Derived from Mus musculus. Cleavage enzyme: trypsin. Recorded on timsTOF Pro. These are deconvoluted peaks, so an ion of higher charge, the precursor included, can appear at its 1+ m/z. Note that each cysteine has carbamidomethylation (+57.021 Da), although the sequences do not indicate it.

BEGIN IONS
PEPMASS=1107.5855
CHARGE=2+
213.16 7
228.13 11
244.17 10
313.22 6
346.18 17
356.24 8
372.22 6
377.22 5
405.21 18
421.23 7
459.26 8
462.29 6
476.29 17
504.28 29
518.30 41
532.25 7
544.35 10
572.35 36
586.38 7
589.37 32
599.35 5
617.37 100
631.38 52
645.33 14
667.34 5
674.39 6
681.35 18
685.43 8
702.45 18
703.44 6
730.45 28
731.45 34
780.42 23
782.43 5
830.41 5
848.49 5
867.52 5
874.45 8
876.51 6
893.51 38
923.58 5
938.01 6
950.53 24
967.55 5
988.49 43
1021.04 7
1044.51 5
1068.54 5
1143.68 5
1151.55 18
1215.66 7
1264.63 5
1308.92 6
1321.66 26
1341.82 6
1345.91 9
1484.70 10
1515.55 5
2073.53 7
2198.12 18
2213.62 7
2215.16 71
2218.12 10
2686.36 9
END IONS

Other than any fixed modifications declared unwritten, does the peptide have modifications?
None to report.

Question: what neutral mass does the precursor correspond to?
2213.156 Da [(m/z − 1.00728) × 2].

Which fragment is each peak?
228.13 (b3) | 244.17 (y2) | 372.22 (y3) | 405.21 (int GALY) | 476.29 (a5) | 504.28 (b5) | 532.25 (y4) | 589.37 (a6) | 599.35 (b6-H2O) | 617.37 (b6) | 645.33 (y5) | 702.45 (a7) | 730.45 (b7) | 874.45 (y7) | 893.51 (b8) | 950.53 (b9) | 988.49 (y8) | 1021.04 (y17-NH3^2) | 1151.55 (y9) | 1264.63 (y10) | 1321.66 (y11) | 1484.70 (y12)

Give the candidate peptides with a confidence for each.
VGALYLLYGLYNTQLCQPK
Estimated probability: 99%